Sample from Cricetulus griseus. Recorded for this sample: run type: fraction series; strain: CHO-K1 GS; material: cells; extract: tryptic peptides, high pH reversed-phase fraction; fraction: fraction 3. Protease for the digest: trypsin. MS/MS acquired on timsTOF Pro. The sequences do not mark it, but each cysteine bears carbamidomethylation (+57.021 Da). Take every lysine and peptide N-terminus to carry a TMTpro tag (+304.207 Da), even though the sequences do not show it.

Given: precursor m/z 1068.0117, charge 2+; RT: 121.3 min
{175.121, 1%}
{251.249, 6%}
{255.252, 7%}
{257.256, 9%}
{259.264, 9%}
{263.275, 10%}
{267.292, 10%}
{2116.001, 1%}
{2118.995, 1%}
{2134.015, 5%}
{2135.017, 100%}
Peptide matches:
1. ATYSTNCPVWEEAFR, probability 60%
Observed mass: 2134.009 Da
Fragment ions: {"2135.017": "precursor", "175.121": "y(1)"}